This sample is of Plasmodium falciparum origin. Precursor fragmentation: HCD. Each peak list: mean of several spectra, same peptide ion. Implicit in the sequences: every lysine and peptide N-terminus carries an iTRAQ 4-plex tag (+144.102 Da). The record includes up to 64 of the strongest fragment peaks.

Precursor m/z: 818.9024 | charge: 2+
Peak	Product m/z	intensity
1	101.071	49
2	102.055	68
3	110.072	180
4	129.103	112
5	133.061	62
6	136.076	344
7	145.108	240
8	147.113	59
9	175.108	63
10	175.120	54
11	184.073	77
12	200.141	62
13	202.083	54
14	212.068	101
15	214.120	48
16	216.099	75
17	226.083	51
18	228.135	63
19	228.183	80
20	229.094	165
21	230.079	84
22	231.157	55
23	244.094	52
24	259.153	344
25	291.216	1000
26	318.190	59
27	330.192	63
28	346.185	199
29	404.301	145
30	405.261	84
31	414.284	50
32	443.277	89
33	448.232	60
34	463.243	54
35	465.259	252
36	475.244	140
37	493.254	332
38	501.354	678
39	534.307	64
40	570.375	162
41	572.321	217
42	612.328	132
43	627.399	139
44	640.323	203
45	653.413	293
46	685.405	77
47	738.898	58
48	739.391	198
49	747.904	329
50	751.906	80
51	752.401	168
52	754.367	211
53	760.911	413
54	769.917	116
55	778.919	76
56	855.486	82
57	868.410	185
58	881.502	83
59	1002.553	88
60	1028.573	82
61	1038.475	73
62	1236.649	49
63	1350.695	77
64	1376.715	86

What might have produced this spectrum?
  NSFFNNTS[Phospho]PLK: 98%

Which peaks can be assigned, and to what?
291.22 = y1 | 404.30 = y2 | 501.35 = y3 | 259.15 = b1 | 346.19 = b2 | 493.25 = b3 | 640.32 = b4 | 754.37 = b5 | 868.41 = b6 | 570.38 = y4-H3PO4 | 475.24 = b3-H2O | 1038.48 = b8-H3PO4 | 231.16 = a1 | 318.19 = a2 | 465.26 = a3 | 612.33 = a4 | 769.92 = precursor-H3PO4^2+ | 216.10 = int NT | 229.09 = int NN | 145.11 = intact tag

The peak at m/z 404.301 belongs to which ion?
Assignment for m/z 404.301: y2, i.e. the last 2 residues (LK), charge 1+.

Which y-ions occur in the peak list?
y1, y2 and y3.